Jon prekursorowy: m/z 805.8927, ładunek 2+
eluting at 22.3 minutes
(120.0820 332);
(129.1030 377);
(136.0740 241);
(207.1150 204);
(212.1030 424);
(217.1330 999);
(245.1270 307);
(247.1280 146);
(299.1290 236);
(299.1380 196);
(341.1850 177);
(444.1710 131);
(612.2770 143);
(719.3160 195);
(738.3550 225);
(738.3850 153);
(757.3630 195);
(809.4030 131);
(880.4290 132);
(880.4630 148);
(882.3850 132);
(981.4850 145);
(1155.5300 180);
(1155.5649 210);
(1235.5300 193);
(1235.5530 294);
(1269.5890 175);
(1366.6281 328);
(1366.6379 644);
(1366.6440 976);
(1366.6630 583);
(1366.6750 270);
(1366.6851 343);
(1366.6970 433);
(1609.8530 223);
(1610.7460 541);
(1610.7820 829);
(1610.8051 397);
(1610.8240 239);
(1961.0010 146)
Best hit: PFPNSSTAAKSFEDL (99%)
Monoisotopic mass: 1609.7624 Da
Error: +5.2 ppm
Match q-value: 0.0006
Protein match: Disintegrin and metalloproteinase domain-containing protein 17 (ADAM17, P78536)
Order taken from the database: K10-E13, D14-L15
Peak assignments:
(120.0820 332) [Imm-F];
(129.1030 377) [unknown];
(136.0740 241) [unknown];
(207.1150 204) [unknown];
(212.1030 424) [unknown];
(217.1330 999) [a2];
(245.1270 307) [b2];
(247.1280 146) [y2];
(299.1290 236) [unknown];
(299.1380 196) [unknown];
(341.1850 177) [unknown];
(444.1710 131) [unknown];
(612.2770 143) [b6-H2O];
(719.3160 195) [unknown];
(738.3550 225) [y6];
(738.3850 153) [unknown];
(757.3630 195) [y14++];
(809.4030 131) [y7];
(880.4290 132) [y8];
(880.4630 148) [unknown];
(882.3850 132) [unknown];
(981.4850 145) [y9];
(1155.5300 180) [unknown];
(1155.5649 210) [y11];
(1235.5300 193) [unknown];
(1235.5530 294) [unknown];
(1269.5890 175) [y12];
(1366.6281 328) [unknown];
(1366.6379 644) [unknown];
(1366.6440 976) [y13];
(1366.6630 583) [unknown];
(1366.6750 270) [unknown];
(1366.6851 343) [unknown];
(1366.6970 433) [unknown];
(1609.8530 223) [unknown];
(1610.7460 541) [unknown];
(1610.7820 829) [unknown];
(1610.8051 397) [unknown];
(1610.8240 239) [unknown];
(1961.0010 146) [unknown]

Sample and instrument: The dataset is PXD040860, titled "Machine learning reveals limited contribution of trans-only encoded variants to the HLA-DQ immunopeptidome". The sample was taken from Homo sapiens. Experimental condition: run type: fraction series; strain: IHW09090; material: HLA-homozygous B lymphoblastoid cells; medium: RPMI with 15% fetal bovine serum and sodium pyruvate; extract: HLA-DQ-bound peptides (SPVL3 antibody affinity eluate); fraction: RP-HPLC fraction 22. No protease step here; the peptides were measured undigested. Measured on TripleTOF 5600.